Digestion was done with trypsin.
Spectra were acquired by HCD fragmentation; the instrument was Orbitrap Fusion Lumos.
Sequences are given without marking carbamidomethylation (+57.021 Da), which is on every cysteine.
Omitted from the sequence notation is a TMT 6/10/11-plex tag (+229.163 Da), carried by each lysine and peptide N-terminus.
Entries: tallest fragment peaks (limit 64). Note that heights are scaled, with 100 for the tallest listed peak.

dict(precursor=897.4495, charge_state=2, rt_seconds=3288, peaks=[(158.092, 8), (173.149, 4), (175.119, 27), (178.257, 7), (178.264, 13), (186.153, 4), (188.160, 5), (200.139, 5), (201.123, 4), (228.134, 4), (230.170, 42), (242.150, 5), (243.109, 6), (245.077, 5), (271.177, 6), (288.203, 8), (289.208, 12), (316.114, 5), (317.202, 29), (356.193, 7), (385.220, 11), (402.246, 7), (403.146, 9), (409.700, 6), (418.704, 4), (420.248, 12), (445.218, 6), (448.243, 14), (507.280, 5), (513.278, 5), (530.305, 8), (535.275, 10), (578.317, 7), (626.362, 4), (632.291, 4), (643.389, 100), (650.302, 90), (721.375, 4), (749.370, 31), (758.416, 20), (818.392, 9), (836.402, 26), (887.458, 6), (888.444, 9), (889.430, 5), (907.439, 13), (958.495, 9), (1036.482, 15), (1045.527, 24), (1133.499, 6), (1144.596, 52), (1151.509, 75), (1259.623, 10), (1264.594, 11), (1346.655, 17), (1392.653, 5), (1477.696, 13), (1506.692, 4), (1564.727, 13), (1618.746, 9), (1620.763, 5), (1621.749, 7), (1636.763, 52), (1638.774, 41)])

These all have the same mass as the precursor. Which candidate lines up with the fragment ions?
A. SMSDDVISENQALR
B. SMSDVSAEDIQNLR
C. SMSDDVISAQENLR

B, peptide SMSDVSAEDIQNLR. Matches among the b and y ions: 11 for A, 25 for B and 13 for C.

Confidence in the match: 0.99
Annotated peaks:
m/z 643.389: y(5)
m/z 650.302: b(4)
m/z 1151.509: b(9)
m/z 1144.596: y(10)
m/z 230.170: cleaved tag
m/z 749.370: b(5)
m/z 317.202: b(1)
m/z 175.119: y(1)
m/z 836.402: b(6)
m/z 1045.527: y(9)
m/z 758.416: y(6)
m/z 1346.655: y(12)
m/z 1036.482: b(8)
m/z 448.243: b(2)
m/z 1477.696: y(13)
m/z 907.439: b(7)
m/z 289.208: a(1)
m/z 420.248: a(2)
m/z 385.220: y(3)-NH3
m/z 1264.594: b(10)
m/z 535.275: b(3)
m/z 1259.623: y(11)
m/z 818.392: b(6)-H2O
m/z 958.495: y(8)
m/z 888.444: p-H2O^2+
m/z 403.146: SAED internal
m/z 288.203: y(2)
m/z 158.092: y(1)-NH3
m/z 530.305: y(4)
m/z 356.193: IQN internal
m/z 402.246: y(3)
m/z 1133.499: b(9)-H2O
m/z 887.458: y(7)
m/z 243.109: QN internal
m/z 271.177: y(2)-NH3
m/z 889.430: b(7)-H2O
m/z 200.139: NL-CO internal
m/z 242.150: IQ internal
m/z 316.114: AED internal
m/z 1392.653: b(11)
m/z 513.278: y(4)-NH3
m/z 507.280: a(3)
m/z 245.077: ED internal
m/z 1506.692: b(12)
m/z 721.375: a(5)
m/z 228.134: NL internal
m/z 632.291: b(4)-H2O
m/z 626.362: y(5)-NH3